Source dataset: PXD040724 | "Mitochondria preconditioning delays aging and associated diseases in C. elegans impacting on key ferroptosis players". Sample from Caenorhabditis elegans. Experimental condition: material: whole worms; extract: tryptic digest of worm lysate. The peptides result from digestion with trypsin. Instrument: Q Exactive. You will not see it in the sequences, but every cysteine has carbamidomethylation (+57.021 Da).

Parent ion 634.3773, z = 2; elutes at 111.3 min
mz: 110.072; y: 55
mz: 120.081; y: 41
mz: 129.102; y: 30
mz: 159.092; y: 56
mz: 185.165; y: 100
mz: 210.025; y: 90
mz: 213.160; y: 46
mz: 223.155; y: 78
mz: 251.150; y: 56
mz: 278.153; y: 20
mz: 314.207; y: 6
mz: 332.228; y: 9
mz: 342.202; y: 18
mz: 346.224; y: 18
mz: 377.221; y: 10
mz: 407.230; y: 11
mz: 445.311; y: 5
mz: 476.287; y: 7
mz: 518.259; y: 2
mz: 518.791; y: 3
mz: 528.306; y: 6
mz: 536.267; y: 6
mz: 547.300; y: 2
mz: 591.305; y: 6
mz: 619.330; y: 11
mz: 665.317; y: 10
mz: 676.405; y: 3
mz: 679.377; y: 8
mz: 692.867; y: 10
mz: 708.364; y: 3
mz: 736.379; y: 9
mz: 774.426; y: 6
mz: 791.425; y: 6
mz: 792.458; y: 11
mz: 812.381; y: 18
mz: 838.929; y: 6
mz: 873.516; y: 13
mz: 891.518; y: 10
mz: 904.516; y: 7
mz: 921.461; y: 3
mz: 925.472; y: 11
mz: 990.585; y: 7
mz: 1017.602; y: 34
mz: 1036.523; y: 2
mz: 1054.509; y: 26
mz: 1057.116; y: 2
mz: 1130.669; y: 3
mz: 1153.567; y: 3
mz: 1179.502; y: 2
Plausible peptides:
1. HILLDSLVVMK, 0.99
Formula: C58H102N14O15S
Calculated monoisotopic mass: 1266.7370 Da
Explained intensity: 41%
Cleavages seen: 8 of 10
Species: Caenorhabditis elegans
Neutral mass: 1266.740 Da
Order taken from the database: H1-I2, M10-K11
Fragment matches: immonium H = 110.072; y1-H2O = 129.102; a2 = 223.155; b2 = 251.150; y2 = 278.153; b3-H2O = 346.224; y3 = 377.221; y4 = 476.287; y6 = 676.405; b6 = 679.377; y7 = 791.425; b7 = 792.458; b8-H2O = 873.516; b8 = 891.518; y8 = 904.516; b9 = 990.585; y9 = 1017.602
Likely interfering peptide: LVELFEEYPK, charge 2, m/z 633.83; its peaks: b2 = 213.160; b3 = 342.202; y3 = 407.230; y4 = 536.267; y5 = 665.317; y6 = 812.381; y8 = 1054.509